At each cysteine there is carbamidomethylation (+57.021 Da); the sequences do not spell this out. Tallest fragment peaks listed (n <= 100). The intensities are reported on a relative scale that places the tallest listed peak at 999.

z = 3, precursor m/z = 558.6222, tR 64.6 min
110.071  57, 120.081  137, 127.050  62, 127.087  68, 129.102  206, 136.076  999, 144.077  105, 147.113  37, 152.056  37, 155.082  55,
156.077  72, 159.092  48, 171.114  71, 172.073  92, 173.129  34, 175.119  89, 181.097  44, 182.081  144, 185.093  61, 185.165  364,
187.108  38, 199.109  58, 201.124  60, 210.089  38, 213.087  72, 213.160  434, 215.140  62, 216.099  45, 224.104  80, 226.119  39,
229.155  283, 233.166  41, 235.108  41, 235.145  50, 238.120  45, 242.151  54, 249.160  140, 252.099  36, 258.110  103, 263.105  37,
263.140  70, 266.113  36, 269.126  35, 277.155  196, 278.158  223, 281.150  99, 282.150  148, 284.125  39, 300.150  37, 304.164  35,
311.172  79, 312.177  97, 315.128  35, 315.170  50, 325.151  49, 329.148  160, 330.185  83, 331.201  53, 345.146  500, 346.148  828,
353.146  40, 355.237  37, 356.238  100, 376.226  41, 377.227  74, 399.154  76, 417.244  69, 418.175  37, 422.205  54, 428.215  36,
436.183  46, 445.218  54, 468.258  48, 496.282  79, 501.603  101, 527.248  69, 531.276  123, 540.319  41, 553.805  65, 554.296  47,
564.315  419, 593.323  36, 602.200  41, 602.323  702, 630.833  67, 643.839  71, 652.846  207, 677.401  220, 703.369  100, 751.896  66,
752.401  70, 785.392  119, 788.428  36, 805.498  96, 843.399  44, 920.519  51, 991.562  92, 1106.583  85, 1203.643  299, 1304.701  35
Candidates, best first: {"NGPTTPDADKIFIER": 0.99}
Theoretical neutral mass: 1672.8420 Da
Mass error: +1.6 ppm
Intensity explained: 32%
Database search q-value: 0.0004
Protein's organism: Danio rerio
Peptide ends: one end was not made by the enzyme
Residues whose order the peaks leave open: N1-G2
Annotation: 602.323: y10++, 564.315: y4, 1203.643: y10, 677.401: y5, 652.846: y11++, 120.081: imm F, 144.077: a2, 501.603: y13+++, 703.369: y12++, 805.498: y6, 172.073: b2, 991.562: y8, 175.119: y1, 1106.583: y9, 496.282: y8++, 399.154: internal PDAD, 643.839: y11-H2O++, 752.401: y13++ M+1, 417.244: y3, 527.248: internal PDADK, 751.896: y13++, 553.805: y9++, 920.519: y7, 315.170: internal ADK, 353.146: b4-NH3, 284.125: internal PDA, 252.099: b3-NH3, 593.323: y10-H2O++, 269.126: b3, 1304.701: y11, 304.164: y2

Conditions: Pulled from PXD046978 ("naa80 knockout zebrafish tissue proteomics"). Species of origin: Danio rerio. Sample details: material: gut; genotype: wild type. The enzyme used for digestion was trypsin. Spectra from Orbitrap Exploris 480, fragmentation method HCD.